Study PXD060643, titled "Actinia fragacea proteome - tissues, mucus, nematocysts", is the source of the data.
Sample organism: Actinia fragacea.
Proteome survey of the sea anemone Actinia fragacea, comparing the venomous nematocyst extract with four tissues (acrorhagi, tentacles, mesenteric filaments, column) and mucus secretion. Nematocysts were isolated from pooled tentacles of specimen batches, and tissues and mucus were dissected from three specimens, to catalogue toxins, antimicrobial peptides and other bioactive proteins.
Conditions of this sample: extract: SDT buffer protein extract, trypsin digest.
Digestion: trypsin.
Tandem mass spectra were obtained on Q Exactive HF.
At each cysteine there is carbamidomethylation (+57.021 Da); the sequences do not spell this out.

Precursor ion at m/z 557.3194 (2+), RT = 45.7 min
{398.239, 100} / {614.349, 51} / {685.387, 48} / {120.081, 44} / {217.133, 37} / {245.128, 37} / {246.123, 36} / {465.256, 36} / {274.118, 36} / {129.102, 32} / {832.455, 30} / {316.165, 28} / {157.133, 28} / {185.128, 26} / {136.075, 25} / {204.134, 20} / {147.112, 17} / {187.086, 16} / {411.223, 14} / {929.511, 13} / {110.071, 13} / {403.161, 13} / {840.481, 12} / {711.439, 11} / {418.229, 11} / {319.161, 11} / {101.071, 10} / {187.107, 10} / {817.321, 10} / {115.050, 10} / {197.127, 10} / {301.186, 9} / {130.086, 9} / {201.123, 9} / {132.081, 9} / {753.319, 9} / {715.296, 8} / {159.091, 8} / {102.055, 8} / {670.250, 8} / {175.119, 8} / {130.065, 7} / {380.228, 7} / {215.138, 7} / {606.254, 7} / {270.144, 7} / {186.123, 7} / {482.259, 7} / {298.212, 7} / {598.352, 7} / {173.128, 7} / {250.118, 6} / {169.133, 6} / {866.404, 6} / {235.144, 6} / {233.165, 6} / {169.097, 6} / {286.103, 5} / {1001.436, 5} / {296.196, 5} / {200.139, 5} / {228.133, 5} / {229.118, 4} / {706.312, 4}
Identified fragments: 120.08 [immonium F], 129.10 [y1-18], 130.09 [y1-17], 147.11 [y1], 157.13 [a2], 185.13 [b2], 186.12 [y2-18], 187.11 [y2-17], 204.13 [y2], 296.20 [int. PVV], 316.17 [int. APF], 319.16 [y3], 411.22 [int. PVVD], 418.23 [y4], 465.26 [y9^2], 614.35 [y6], 685.39 [y7], 832.46 [y8], 929.51 [y9]
Peptide call: LAPFAPVVDGK - secure
Modified residues: none | Elemental formula: C53H84N12O14 | Monoisotopic mass: 1112.6230 Da | Precursor mass error: +1.1 ppm | Share of listed intensity explained: 43% | Backbone bonds with an ion: 8 of 10 | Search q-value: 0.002 | Measured neutral mass: 1112.624 Da | Cleavage: one end was not made by the enzyme